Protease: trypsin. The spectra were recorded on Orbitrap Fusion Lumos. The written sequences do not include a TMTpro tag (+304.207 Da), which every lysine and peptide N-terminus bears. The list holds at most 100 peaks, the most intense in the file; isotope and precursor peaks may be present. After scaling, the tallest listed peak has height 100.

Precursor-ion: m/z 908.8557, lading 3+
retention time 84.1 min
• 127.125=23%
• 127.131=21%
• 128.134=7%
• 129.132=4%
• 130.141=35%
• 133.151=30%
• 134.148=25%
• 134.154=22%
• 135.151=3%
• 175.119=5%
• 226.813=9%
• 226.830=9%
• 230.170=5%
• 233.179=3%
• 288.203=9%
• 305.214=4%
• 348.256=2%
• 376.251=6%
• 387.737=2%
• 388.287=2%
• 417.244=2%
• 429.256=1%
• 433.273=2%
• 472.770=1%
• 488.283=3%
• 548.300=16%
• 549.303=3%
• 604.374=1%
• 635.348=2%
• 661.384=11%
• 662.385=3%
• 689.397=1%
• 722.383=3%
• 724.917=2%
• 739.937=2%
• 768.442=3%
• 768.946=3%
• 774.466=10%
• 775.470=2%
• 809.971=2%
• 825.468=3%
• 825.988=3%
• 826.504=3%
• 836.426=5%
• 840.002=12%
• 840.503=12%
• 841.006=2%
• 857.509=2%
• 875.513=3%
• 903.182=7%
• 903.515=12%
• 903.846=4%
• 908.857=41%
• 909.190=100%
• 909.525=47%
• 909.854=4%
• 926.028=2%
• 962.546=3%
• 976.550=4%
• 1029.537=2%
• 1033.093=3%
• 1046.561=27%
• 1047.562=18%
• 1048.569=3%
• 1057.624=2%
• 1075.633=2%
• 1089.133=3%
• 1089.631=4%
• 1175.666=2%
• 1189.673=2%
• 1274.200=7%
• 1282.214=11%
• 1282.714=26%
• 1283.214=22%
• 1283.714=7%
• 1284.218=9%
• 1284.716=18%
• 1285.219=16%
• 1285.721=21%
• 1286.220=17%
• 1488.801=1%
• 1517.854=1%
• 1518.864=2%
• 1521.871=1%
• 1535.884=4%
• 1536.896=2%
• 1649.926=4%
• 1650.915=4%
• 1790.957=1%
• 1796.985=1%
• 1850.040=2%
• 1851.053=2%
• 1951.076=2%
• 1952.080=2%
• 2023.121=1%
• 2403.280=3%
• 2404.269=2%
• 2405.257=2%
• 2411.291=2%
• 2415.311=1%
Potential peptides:
- AGDIITSLNGKPLNSFAELR 0.99
Theoretical neutral mass: 2723.5467 Da
What each peak is: 127.125 is reporter, 127.131 is reporter, 128.134 is reporter, 129.132 is reporter, 130.141 is reporter, 133.151 is reporter, 134.148 is reporter, 134.154 is reporter, 135.151 is reporter, 175.119 is y1, 288.203 is y2, 305.214 is intact tag, 348.256 is a1, 376.251 is b1, 417.244 is y3, 433.273 is b2, 488.283 is y4, 548.300 is b3, 549.303 is b3+i, 604.374 is internal NGK, 635.348 is y5, 661.384 is b4, 662.385 is b4+i, 722.383 is y6, 739.937 is y10^2, 768.442 is y11^2, 768.946 is y11^2+i, 774.466 is b5, 775.470 is b5+i, 825.468 is y12^2, 836.426 is y7, 840.002 is b11^2, 840.503 is b11^2+i, 841.006 is b11^2+2i, 857.509 is b6-18, 875.513 is b6, 903.182 is precursor-17^3, 903.515 is precursor-17^3+i, 903.846 is precursor-17^3+2i, 908.857 is precursor^3, 909.190 is precursor^3+i, 909.525 is precursor^3+2i, 909.854 is precursor^3+3i, 962.546 is b7, 1029.537 is y9-17, 1046.561 is y9, 1047.562 is y9+i, 1048.569 is y9+2i, 1057.624 is b8-18, 1075.633 is b8, 1089.133 is y17^2, 1089.631 is y17^2+i, 1189.673 is b9, 1518.864 is y11-17, 1535.884 is y11, 1536.896 is y11+i, 1649.926 is y12, 1650.915 is y12+i, 1850.040 is y14, 1851.053 is y14+i, 1951.076 is y15, 1952.080 is y15+i